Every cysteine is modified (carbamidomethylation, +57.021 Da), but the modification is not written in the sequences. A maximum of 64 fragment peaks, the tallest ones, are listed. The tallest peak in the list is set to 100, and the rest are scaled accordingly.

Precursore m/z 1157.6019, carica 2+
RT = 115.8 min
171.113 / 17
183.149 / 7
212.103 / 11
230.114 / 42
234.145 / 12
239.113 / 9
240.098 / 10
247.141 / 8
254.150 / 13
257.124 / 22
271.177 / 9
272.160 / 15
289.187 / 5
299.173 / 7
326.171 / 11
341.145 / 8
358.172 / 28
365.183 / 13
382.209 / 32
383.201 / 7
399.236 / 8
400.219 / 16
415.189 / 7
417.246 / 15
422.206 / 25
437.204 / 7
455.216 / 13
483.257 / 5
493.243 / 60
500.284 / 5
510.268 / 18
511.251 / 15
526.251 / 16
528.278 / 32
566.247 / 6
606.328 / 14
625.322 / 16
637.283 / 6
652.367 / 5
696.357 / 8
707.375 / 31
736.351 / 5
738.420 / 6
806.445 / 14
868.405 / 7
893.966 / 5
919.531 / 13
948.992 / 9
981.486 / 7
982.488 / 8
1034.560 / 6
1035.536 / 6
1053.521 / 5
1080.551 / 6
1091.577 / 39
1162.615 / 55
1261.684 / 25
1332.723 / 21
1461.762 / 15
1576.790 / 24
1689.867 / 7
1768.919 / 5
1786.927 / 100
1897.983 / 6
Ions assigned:
234.145	y2 +SK
365.183	y3 +M
422.206	y4 +G
493.243	y5 +A
606.328	y6 +I
707.375	y7 +T
806.445	y8 +V
919.531	y9 +I
1034.560	y10 +D
1091.577	y11 +G
1162.615	y12 +A
1261.684	y13 +V
1332.723	y14 +A
1461.762	y15 +E
1576.790	y16 +D
1689.867	y17 +I
1786.927	y18 +P
893.966	y18²⁺
171.113	b2 +GL
272.160	b3 +T
400.219	b4 +Q
528.278	b5 +Q
738.420	b7 +PI
982.488	b9 +DE
1053.521	b10 +A
1768.919	y18-H2O
948.992	y19-H2O²⁺
254.150	b3-H2O
382.209	b4-H2O
510.268	b5-H2O
511.251	b5-NH3
500.284	a5
212.103	internal TQ-H2O
230.114	internal TQ
257.124	internal QQ
299.173	internal AVAG
326.171	internal PID
358.172	internal TQQ
455.216	internal PIDE
526.251	internal PIDEA
625.322	internal PIDEAV
Likeliest peptide: GLTQQPIDEAVAGDIVTIAGMSK
Estimated confidence: 0.99
Alternative assignments: none close
Modifications: none | Error: +0.3 ppm | Share of listed intensity explained: 83% | Cleavages seen: 20 of 22 | Species: Paracoccus denitrificans | Precursor neutral mass: 2313.189 Da | Stretches of unproven order: G1-L2, S22-K23

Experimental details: The sample was prepared from Paracoccus denitrificans PD1222. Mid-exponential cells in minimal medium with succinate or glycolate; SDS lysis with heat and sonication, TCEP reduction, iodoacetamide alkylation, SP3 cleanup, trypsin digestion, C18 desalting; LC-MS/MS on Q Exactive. Conditions of this sample: strain: PD1222; material: cells; time: mid-exponential phase; extract: SDS lysate, tryptic peptides (SP3). Proteins were digested with trypsin. Instrument for these spectra: Q Exactive.